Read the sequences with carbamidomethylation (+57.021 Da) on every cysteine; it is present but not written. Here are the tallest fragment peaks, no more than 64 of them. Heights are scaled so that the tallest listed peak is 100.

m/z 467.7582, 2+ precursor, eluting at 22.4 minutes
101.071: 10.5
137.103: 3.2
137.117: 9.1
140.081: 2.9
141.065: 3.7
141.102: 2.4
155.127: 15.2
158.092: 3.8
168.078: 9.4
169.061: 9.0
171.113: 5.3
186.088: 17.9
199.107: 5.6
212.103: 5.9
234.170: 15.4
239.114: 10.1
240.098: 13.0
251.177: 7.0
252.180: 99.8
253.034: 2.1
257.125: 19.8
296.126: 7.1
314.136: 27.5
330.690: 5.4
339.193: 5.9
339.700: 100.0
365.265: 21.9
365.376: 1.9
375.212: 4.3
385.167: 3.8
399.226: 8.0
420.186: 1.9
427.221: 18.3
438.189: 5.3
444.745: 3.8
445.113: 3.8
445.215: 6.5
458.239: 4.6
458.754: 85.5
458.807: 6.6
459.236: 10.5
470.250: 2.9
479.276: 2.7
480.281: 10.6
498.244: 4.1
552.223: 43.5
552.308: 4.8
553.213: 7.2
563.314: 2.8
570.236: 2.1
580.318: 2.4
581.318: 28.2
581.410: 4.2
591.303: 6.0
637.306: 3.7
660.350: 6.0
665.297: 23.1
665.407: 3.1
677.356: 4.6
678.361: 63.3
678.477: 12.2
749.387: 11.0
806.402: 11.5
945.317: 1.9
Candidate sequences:
  QGAPTDLPK(+8.01), 0.99
Modifications: a heavy SILAC label on K9 | Chemical formula: C34[13C]6H67N9[15N]2O14 | Calculated monoisotopic mass: 933.5011 Da | Precursor mass error: +0.8 ppm | Matched intensity: 60% | Cleavages seen: 5 of 8 | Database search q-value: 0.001 | Taxon: Escherichia coli | Measured neutral mass: 933.502 Da | Residues whose order the peaks leave open: Q1-G2, P4-D6
Interpreted peaks:
101.071: 10.5 (a1)
137.103: 3.2 (n/a)
137.117: 9.1 (y1-H2O)
140.081: 2.9 (n/a)
141.065: 3.7 (n/a)
141.102: 2.4 (n/a)
155.127: 15.2 (y1)
158.092: 3.8 (a2)
168.078: 9.4 (b2-H2O)
169.061: 9.0 (b2-NH3)
171.113: 5.3 (internal PT-CO)
186.088: 17.9 (b2)
199.107: 5.6 (internal PT)
212.103: 5.9 (n/a)
234.170: 15.4 (y2-H2O)
239.114: 10.1 (b3-H2O)
240.098: 13.0 (b3-NH3)
251.177: 7.0 (n/a)
252.180: 99.8 (y2)
253.034: 2.1 (n/a)
257.125: 19.8 (b3)
296.126: 7.1 (internal PTD-H2O)
314.136: 27.5 (internal PTD)
330.690: 5.4 (y6-H2O^2)
339.193: 5.9 (n/a)
339.700: 100.0 (y6^2)
365.265: 21.9 (y3)
365.376: 1.9 (n/a)
375.212: 4.3 (y7^2)
385.167: 3.8 (internal APTD)
399.226: 8.0 (n/a)
420.186: 1.9 (n/a)
427.221: 18.3 (internal PTDL)
438.189: 5.3 (n/a)
444.745: 3.8 (n/a)
445.113: 3.8 (n/a)
445.215: 6.5 (n/a)
458.239: 4.6 (n/a)
458.754: 85.5 (parent-H2O^2)
458.807: 6.6 (n/a)
459.236: 10.5 (n/a)
470.250: 2.9 (n/a)
479.276: 2.7 (n/a)
480.281: 10.6 (n/a)
498.244: 4.1 (n/a)
552.223: 43.5 (n/a)
552.308: 4.8 (n/a)
553.213: 7.2 (n/a)
563.314: 2.8 (n/a)
570.236: 2.1 (n/a)
580.318: 2.4 (n/a)
581.318: 28.2 (n/a)
581.410: 4.2 (n/a)
591.303: 6.0 (n/a)
637.306: 3.7 (n/a)
660.350: 6.0 (n/a)
665.297: 23.1 (n/a)
665.407: 3.1 (n/a)
677.356: 4.6 (n/a)
678.361: 63.3 (n/a)
678.477: 12.2 (n/a)
749.387: 11.0 (n/a)
806.402: 11.5 (n/a)
945.317: 1.9 (n/a)

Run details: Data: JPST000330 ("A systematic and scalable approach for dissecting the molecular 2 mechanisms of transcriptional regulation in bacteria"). Derived from Escherichia coli. Digestion was done with trypsin. Spectra were recorded on LTQ Orbitrap Elite using HCD fragmentation.